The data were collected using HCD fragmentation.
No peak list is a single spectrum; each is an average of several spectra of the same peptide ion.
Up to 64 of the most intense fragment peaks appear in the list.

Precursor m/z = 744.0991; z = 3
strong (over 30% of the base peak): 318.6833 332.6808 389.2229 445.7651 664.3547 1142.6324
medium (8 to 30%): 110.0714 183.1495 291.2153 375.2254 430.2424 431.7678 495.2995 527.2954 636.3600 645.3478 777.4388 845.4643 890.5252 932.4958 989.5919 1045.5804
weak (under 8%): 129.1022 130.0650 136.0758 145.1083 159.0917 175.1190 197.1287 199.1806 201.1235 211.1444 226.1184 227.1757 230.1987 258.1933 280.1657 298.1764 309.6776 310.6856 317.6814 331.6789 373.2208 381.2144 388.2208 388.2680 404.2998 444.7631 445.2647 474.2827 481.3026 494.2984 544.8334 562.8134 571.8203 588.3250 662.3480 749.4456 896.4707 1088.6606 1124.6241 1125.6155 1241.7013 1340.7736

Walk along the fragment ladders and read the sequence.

Given a precursor m/z of 744.0991 and a charge of 3+, the neutral mass equals 2229.275 Da.

y series | from C-terminus | start H2O + H+ (19.018):
y1 175.1190: +156.1012 = R
y3 474.2827: +299.1637 = maybe L/I + W; order not shown
y4 588.3250: +114.0423 = N
y5 645.3478: +57.0228 = G
y7 845.4643: +200.1165 = maybe L/I + S, or T + V; order not shown
y8 932.4958: +87.0315 = S
y9 1045.5804: +113.0846 = L/I
y10 1142.6324: +97.0520 = P
y11 1241.7013: +99.0689 = V
y12 1340.7736: +99.0723 = V
Difference between MH+ and the last y ion: 889.51 = residues not identified by this step

Reading the b ions from the N-terminus, with a proton (1.007) as the start:
b1 258.1933: +257.1860 = L/I with the terminal +144.10
b2 373.2208: +115.0275 = D
b3 430.2424: +57.0216 = G
b4 527.2954: +97.0530 = P
b5 664.3547: +137.0593 = H
b6 777.4388: +113.0841 = L/I
b7 890.5252: +113.0864 = L/I
b8 989.5919: +99.0667 = V
b9 1088.6606: +99.0687 = V

Together the steps give [iTRAQ4plex]-LDGPHLLVVPLS[200.1165 Da]GN[299.1637 Da]R, with each open stretch written as its mass. L is written for L/I.

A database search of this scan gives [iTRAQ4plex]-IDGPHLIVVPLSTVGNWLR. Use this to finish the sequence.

The gap of 200.1165 is TV, calculated 200.116.
The gap of 299.1637 is WL, calculated 299.163.
Total: 2229.276 Da calculated, 2229.275 Da from the precursor.

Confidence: very high, 99%
Marked peaks: immonium H = 110.0714; intact tag = 145.1083; immonium W = 159.0917; y1 = 175.1190; int(PL-CO) = 183.1495; int(VP) = 197.1287; int(LI-CO) = 199.1806; int(LS) = 201.1235; int(PL) = 211.1444; int(LI) = 227.1757; a1 = 230.1987; b1 = 258.1933; int(PLS-H2O) = 280.1657; int(PLS) = 298.1764; b5^2+ = 332.6808; b2 = 373.2208; b6^2+ = 389.2229; b3 = 430.2424; b7^2+ = 445.7651; y3 = 474.2827; b8^2+ = 495.2995; b4 = 527.2954; b9^2+ = 544.8334; y10-H2O^2+ = 562.8134; y10^2+ = 571.8203; y4 = 588.3250; a5 = 636.3600; y5 = 645.3478; b5 = 664.3547; a6 = 749.4456; b6 = 777.4388; y7 = 845.4643; b7 = 890.5252; y8 = 932.4958; b8 = 989.5919; y9 = 1045.5804; b9 = 1088.6606; y10-H2O = 1124.6241; y10-NH3 = 1125.6155; y10 = 1142.6324; y11 = 1241.7013; y12 = 1340.7736